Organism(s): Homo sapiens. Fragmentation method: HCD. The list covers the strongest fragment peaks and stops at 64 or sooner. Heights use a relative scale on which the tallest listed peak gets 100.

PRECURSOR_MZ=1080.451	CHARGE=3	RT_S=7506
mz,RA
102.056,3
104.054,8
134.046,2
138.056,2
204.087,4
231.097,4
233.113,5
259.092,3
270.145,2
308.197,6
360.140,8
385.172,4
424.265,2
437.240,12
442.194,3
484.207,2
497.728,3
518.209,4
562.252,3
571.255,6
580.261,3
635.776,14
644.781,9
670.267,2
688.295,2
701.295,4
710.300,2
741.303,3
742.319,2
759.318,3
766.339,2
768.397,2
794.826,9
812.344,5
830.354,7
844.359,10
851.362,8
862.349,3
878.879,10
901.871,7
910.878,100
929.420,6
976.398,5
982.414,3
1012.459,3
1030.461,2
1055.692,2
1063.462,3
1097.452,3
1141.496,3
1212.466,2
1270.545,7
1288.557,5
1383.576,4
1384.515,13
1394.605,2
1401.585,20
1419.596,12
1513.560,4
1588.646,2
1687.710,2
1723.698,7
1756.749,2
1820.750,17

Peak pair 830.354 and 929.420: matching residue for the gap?
Difference 99.066, in line with valine (V) (residue mass 99.068).

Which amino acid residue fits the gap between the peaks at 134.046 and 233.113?
Peak-to-peak difference 99.067; matches valine (V), residue mass 99.068.

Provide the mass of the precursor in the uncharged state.
Using (m/z − 1.00728) × 3, the mass is 3238.331 Da.

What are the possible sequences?
PTADDTSAAVTEEMPPLEGDDDTSRM[Oxidation]EEVD, probability 99%

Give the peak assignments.
102.056 (Imm-E), 104.054 (Imm-M), 134.046 (y1), 231.097 (TE internal), 233.113 (y2), 259.092 (EE internal), 270.145 (b3), 308.197 (PPL internal), 360.140 (TEE internal), 385.172 (b4), 437.240 (PPLE internal), 670.267 (b7-H2O), 741.303 (b8-H2O), 759.318 (b8), 812.344 (b9-H2O), 830.354 (b9), 862.349 (y15++), 878.879 (y16-CH4SO++), 901.871 (y16-H2O++), 910.878 (y16++), 929.420 (b10), 976.398 (y17++), 982.414 (y8), 1012.459 (b11-H2O), 1030.461 (b11), 1097.452 (y9), 1141.496 (b12-H2O), 1212.466 (y10), 1270.545 (b13-H2O), 1288.557 (b13), 1384.515 (y12), 1401.585 (b14-H2O), 1419.596 (b14), 1513.560 (y13), 1723.698 (y15), 1756.749 (y16-CH4SO), 1820.750 (y16)

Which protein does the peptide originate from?
Heat shock protein HSP 90-alpha (HSP90AA1, P07900), residues 703 to 732.

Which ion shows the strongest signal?
The peak at m/z 910.878 is the ion y16++, which here means the last 16 residues (PPLEGDDDTSRMEEVD), charge 2+.

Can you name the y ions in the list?
y1, y2, y8, y9, y10, y12, y13, y15, y16 and y17.